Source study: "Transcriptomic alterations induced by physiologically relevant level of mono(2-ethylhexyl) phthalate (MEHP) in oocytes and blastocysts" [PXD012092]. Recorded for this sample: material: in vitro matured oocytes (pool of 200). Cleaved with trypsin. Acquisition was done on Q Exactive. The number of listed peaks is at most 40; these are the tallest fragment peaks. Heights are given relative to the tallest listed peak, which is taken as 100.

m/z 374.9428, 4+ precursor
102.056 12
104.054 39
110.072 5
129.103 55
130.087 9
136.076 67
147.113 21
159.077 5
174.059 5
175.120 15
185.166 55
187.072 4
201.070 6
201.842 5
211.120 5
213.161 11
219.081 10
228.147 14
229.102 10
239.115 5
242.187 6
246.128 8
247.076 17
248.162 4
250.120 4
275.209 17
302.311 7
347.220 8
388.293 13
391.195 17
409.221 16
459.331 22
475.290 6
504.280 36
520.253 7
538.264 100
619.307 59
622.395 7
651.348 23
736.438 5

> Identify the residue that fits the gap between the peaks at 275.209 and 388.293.
The step is 113.084; leucine or isoleucine (L/I) has residue mass 113.084 and matches it.

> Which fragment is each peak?
147.113 y1, 275.209 y2, 388.293 y3, 459.331 y4, 622.395 y5, 736.438 y6, 619.307 y11 2+, 129.103 y1-H2O, 130.087 y1-NH3, 102.056 E immonium, 104.054 M immonium, 136.076 Y immonium

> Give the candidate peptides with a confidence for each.
  MKAEDGENYAIKK [99%]

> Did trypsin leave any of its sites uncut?
Yes: after K2 and K12 (2 in all).

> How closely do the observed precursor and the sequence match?
The m/z calculates to 374.9408, so the error is +5.3 ppm.

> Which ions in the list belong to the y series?
y1, y2, y3, y4, y5, y6 and y11.